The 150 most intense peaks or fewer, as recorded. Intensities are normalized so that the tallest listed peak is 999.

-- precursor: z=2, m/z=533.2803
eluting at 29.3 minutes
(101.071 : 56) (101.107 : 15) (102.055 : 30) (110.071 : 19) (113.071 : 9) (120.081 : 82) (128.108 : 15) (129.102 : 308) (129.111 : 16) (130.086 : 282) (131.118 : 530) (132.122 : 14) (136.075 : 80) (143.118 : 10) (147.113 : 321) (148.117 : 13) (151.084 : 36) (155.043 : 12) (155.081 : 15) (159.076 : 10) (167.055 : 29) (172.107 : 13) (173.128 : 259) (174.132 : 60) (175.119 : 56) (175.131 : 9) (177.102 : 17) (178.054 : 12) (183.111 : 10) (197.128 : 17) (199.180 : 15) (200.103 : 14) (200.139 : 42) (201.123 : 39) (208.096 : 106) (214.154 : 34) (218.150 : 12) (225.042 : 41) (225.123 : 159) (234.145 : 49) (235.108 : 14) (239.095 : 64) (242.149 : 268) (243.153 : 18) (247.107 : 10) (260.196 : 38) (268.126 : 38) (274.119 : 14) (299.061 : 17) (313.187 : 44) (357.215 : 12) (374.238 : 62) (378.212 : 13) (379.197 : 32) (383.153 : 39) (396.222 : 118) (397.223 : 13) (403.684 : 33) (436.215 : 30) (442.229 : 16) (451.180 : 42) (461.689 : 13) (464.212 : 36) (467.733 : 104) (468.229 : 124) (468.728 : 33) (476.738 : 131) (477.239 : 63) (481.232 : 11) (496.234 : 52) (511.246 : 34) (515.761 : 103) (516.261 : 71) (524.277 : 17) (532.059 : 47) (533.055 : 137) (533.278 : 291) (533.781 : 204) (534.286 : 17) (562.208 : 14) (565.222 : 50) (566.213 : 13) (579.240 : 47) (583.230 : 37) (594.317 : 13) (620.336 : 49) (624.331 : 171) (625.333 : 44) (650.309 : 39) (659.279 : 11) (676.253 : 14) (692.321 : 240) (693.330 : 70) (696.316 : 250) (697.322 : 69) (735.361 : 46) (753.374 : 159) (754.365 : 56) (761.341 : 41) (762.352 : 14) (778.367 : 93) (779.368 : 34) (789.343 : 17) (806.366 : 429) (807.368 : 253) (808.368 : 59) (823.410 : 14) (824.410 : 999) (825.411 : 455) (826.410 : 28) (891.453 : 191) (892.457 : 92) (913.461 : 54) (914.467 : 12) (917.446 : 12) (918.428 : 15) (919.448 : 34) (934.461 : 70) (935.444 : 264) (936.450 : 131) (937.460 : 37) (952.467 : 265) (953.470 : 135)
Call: LQAEIDNIK + a sodium ion in place of a proton (+21.982 Da) (site open)
Probability correct: 0.90
Alternative assignments: none found
Source protein: Keratin, type II cytoskeletal 7 (KRT7, P08729)
Position in protein: 318-326
Organism: Homo sapiens
Measured neutral mass: 1064.546 Da
Labelled peaks:
m/z 101.071: Q immonium
m/z 101.107: K immonium
m/z 102.055: E immonium
m/z 129.102: y1-H2O
m/z 130.086: y1-NH3
m/z 147.113: y1
m/z 148.117: y1 iso1
m/z 172.107: int QA-CO
m/z 200.103: int QA
m/z 214.154: a2
m/z 225.123: b2-NH3
m/z 242.149: b2
m/z 243.153: b2 iso1
m/z 260.196: y2
m/z 313.187: b3
m/z 357.215: y3-NH3
m/z 374.238: y3
m/z 442.229: b4
m/z 451.180: int AEID[Cation:Na]
m/z 467.733: y8-H2O++
m/z 468.229: y8-NH3++
m/z 468.728: y8-NH3++ iso1
m/z 476.738: y8++
m/z 477.239: y8++ iso1
m/z 511.246: y4
m/z 524.277: prec-H2O++
m/z 533.278: prec++
m/z 533.781: prec++ iso1
m/z 534.286: prec++ iso2
m/z 624.331: y5
m/z 625.333: y5 iso1
m/z 692.321: b6
m/z 693.330: b6 iso1
m/z 735.361: y6-H2O
m/z 753.374: y6
m/z 778.367: a7
m/z 779.368: a7 iso1
m/z 789.343: b7-NH3
m/z 806.366: b7
m/z 807.368: b7 iso1
m/z 808.368: b7 iso2
m/z 824.410: y7
m/z 825.411: y7 iso1
m/z 826.410: y7 iso2
m/z 891.453: a8
m/z 892.457: a8 iso1
m/z 919.448: b8
m/z 934.461: y8-H2O
m/z 935.444: y8-NH3
m/z 936.450: y8-NH3 iso1
m/z 937.460: y8-NH3 iso2
m/z 952.467: y8
m/z 953.470: y8 iso1

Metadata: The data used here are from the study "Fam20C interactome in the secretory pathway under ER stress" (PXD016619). The sample comes from Homo sapiens. The sample: strain: HepG2; material: cells; genotype: FLAG-tagged Fam20C overexpression; extract: anti-FLAG immunoprecipitation, in-gel digest. Enzymatic digestion was performed using trypsin. Fragmentation was carried out by HCD, with Q Exactive as the instrument.